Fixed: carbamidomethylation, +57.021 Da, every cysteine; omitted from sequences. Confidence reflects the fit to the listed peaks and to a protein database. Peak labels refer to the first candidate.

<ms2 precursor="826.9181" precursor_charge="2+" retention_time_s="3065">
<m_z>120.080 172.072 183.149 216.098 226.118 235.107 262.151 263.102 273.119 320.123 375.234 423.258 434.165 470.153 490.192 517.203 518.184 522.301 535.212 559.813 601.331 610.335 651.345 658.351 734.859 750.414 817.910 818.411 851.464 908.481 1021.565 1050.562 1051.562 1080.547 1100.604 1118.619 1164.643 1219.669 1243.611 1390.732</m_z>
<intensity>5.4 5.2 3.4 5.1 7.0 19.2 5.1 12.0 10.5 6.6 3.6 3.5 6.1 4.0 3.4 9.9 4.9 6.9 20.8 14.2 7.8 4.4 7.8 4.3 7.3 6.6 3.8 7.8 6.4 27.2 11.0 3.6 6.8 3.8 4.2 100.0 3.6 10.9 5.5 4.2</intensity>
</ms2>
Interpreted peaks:
262.151  y2+ +SR
375.234  y3+ +L
522.301  y4+ +F
651.345  y5+ +E
750.414  y6+ +V
851.464  y7+ +T
908.481  y8+ +G
1021.565  y9+ +L
1118.619  y10+ +P
559.813  y10++
1219.669  y11+ +T
610.335  y11++
1390.732  y13+ +GN
263.102  b2+ +DF
320.123  b3+ +G
434.165  b4+ +N
535.212  b5+ +T
1100.604  y10-H2O+
601.331  y11-H2O++
658.351  y12-H2O++
517.203  b5-H2O+
518.184  b5-NH3+
235.107  a2+
817.910  precursor-H2O++
818.411  precursor-NH3++
172.072  int(GN)
216.098  int(NT)
273.119  int(GNT)
120.080  imm. F
What it could be:
  DFGNTPLGTVEFLSR - 99%
Molecular formula: C74H113N19O24
Calculated monoisotopic mass: 1651.8206 Da
Explained intensity: 87%
Bond coverage: 12 of 14
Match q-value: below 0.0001
From protein: Acyl-coenzyme A oxidase (NEZAVI_LOCUS11279, A0A9P0MT78)
Position in protein: 469-483
Taxon: Nezara viridula
Residues whose order the peaks leave open: D1-F2, S14-R15

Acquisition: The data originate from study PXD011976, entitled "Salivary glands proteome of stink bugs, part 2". The sample under study is from Nezara viridula. Experimental condition: material: salivary glands; sex and stage: mature female; extract: soluble protein extract, trypsin digest. Cleaved with trypsin. The spectra were recorded on Q Exactive Plus.